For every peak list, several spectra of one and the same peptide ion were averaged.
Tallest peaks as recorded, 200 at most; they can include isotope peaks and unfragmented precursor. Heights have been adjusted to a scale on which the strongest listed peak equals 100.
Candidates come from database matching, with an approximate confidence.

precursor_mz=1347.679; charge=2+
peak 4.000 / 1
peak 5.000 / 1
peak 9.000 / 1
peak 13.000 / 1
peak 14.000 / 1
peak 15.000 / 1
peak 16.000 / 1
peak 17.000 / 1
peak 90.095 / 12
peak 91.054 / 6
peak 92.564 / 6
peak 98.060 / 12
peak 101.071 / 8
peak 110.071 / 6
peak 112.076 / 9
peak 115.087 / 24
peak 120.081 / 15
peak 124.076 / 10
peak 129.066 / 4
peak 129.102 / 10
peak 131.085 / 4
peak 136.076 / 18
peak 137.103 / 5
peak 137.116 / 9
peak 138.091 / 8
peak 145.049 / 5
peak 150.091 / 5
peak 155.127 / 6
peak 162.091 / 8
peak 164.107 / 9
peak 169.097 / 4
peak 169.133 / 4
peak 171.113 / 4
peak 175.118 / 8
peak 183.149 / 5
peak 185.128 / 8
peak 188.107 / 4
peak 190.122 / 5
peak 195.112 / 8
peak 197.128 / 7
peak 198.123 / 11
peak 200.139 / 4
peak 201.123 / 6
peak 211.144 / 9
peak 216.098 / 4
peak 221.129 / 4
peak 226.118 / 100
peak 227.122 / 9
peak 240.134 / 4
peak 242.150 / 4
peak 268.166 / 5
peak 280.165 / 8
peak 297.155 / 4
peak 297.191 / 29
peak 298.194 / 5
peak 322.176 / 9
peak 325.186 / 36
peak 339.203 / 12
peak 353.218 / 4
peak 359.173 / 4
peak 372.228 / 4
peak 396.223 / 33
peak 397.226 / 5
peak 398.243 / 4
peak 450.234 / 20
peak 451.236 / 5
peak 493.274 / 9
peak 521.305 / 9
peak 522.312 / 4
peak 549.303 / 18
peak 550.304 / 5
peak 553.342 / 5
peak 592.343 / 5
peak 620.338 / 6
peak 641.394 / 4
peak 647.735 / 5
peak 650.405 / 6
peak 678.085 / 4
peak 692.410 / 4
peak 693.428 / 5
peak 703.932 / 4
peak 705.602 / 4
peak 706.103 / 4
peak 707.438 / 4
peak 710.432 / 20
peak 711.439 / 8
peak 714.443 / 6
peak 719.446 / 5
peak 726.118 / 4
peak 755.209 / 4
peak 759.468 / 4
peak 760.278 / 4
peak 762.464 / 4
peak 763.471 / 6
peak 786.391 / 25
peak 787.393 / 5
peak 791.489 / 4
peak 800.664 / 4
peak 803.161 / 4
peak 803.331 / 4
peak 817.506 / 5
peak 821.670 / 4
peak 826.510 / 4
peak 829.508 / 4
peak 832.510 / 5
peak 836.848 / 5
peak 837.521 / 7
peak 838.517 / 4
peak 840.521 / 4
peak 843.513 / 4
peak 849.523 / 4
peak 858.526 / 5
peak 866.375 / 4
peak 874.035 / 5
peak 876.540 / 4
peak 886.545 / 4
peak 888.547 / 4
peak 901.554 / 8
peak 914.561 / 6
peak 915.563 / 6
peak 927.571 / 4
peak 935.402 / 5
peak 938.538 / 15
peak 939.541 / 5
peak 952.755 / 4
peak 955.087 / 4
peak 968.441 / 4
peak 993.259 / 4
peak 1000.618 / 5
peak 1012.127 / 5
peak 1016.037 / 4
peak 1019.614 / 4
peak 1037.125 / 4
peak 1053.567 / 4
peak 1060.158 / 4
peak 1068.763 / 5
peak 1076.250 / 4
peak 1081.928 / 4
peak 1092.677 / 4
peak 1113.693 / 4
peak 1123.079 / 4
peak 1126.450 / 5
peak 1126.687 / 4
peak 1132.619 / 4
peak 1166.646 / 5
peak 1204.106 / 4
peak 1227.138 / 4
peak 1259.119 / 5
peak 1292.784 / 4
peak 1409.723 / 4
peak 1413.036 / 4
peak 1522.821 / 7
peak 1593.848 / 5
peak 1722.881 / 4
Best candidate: EIPQVAGSLEEALNELDLDR(-nh3)EFLK(-nh3)
P(correct): 0.60
Fragment annotation:
ion	m/z
y1-H2O+	112.076
y3-H2O+	372.228
b3-H2O+	322.176
b4-H2O+	450.234
b5-H2O+	549.303
b6-H2O+	620.338
imm Q	101.071
imm F	120.081
b4-H2O+ iso1	451.236
b5-H2O+ iso1	550.304

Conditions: This one is from Escherichia coli. Fragmentation = HCD.